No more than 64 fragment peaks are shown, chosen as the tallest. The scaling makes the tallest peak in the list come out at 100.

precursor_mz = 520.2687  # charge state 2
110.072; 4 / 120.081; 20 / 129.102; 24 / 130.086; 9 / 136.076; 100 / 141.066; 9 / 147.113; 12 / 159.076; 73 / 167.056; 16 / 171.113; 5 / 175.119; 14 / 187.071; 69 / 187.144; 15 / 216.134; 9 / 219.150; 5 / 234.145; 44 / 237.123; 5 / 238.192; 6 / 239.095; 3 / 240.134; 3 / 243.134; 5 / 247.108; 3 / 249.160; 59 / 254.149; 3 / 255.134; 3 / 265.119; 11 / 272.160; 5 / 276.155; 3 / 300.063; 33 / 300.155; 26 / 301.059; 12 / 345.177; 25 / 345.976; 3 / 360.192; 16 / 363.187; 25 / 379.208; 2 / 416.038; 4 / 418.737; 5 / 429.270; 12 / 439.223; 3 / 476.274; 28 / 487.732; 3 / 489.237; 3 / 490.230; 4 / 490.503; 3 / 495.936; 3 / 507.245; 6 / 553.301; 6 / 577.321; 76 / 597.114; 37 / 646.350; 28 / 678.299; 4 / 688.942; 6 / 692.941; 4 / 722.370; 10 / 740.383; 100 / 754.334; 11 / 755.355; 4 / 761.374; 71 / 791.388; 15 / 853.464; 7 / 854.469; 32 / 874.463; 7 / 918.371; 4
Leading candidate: DALYTIESK - 99%
Elemental formula: C46H74N10O17; Calculated monoisotopic mass: 1038.5233 Da; Intensity explained: 57%; Backbone bonds with an ion: 7 of 8; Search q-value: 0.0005; Source protein: Dynein, axonemal, heavy chain 3, isoform D (Dnah3, Q9VZ77)
What each peak is: 129.102 = y1-18 | 130.086 = y1-17 | 136.076 = imm(Y) | 147.113 = y1 | 159.076 = a2 | 187.071 = b2 | 216.134 = y2-18 | 234.145 = y2 | 237.123 = int. YT-28 | 243.134 = int. IE | 247.108 = int. YT-18 | 265.119 = int. YT | 272.160 = a3 | 300.155 = b3 | 345.177 = y3-18 | 363.187 = y3 | 476.274 = y4 | 507.245 = int. YTIE | 577.321 = y5 | 722.370 = y6-18 | 740.383 = y6 | 853.464 = y7

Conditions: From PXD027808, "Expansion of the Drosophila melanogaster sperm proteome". Sample organism: Drosophila melanogaster. Proteomic analysis of sperm isolated from seminal vesicles of Drosophila melanogaster males to expand the sperm proteome. Sperm came from 7-day-old virgin and mated males, about 300 males pooled per replicate, with two biological replicates per condition planned. Sample conditions: strain: w1118; material: sperm from seminal vesicles; time: 7 days old; medium: cornmeal medium. The protease here was trypsin. Data acquired on Q Exactive.